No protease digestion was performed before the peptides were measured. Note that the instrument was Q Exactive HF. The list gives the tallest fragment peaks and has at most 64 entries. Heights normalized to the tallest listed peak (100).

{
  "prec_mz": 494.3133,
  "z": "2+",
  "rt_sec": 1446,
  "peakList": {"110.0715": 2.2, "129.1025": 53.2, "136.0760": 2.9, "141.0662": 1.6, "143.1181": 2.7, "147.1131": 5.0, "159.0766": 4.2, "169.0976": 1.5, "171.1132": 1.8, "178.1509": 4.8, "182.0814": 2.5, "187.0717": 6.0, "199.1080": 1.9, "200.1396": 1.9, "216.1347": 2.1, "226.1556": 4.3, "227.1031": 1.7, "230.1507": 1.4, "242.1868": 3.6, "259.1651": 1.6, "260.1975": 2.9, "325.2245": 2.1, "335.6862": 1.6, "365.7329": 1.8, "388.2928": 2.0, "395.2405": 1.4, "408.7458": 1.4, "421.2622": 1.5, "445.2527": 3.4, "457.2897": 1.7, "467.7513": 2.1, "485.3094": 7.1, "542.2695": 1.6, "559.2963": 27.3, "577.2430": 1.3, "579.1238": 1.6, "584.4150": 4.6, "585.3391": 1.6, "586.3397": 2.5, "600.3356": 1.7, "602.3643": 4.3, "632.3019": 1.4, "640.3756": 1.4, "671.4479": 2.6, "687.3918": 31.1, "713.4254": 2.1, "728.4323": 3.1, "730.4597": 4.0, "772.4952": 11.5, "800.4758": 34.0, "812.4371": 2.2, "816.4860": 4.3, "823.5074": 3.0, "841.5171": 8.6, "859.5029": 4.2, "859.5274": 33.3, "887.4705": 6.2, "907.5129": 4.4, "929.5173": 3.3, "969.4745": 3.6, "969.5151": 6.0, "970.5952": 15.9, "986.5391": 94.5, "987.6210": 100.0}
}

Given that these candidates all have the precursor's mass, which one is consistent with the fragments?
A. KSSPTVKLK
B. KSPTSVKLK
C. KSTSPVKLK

KSTSPVKLK (C). How many b and y ions match? 10 for A, 10 for B and 12 for C.

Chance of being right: 99%
Matched peaks:
129.10 → y1-18
147.11 → y1
199.11 → b2-17
216.13 → b2
242.19 → y2-18
260.20 → y2
388.29 → y3
421.26 → b8(2+)
485.31 → precursor-18(2+)
584.42 → y5
600.34 → b6
671.45 → y6
728.43 → b7
772.50 → y7
823.51 → b8-18
841.52 → b8
859.53 → y8
987.62 → precursor
Further peaks fit a co-eluting peptide: GELKNNRGV, charge 2, m/z 493.77; its peaks: b2 187.07, y4 445.25, y5 559.30, y6 687.39, y7 800.48, b7 812.44, y8 929.52